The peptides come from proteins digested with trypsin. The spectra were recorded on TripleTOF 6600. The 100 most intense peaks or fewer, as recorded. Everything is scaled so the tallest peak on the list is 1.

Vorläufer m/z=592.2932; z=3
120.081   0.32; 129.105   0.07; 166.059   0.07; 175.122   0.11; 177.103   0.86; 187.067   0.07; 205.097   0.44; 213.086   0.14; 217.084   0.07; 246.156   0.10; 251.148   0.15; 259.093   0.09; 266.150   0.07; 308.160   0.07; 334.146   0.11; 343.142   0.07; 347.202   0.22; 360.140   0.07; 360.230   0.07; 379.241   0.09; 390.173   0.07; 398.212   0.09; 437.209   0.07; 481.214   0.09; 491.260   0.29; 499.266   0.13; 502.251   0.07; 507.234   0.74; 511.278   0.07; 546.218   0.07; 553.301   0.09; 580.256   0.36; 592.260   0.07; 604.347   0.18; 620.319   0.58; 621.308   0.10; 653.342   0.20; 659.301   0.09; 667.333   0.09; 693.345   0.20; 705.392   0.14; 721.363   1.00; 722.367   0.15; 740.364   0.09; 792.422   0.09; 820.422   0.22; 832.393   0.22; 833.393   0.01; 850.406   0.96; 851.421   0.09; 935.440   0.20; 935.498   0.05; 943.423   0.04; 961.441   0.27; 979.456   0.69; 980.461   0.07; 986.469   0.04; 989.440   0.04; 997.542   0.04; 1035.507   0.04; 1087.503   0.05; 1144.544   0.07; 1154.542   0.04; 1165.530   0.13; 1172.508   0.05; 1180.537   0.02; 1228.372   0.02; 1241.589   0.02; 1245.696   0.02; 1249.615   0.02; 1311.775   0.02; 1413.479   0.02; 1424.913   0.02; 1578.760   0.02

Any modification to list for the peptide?
Nope.

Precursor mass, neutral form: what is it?
A neutral mass of 1773.858 Da follows from (m/z − 1.00728) × 3.

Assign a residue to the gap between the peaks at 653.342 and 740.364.
The distance between the peaks is 87.022, which fits the residue mass of serine (S), 87.032.

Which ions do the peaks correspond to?
- y4, 360.230
- y5, 491.260
- y6, 604.347
- y7, 705.392
- y8, 820.422
- y10, 1035.507
- b2, 251.148
- b3, 398.212
- b4, 499.266
- b6, 653.342
- b7, 740.364
- imm. F, 120.081

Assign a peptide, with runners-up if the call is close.
IHFTPGSTNDTIMGGVK, 0.90

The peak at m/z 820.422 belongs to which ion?
m/z 820.422: y8, the last 8 residues (DTIMGGVK), charge 1+.

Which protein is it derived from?
Albumin-2-like (LOC101512722, A0A3Q7K771), residues 197 to 213.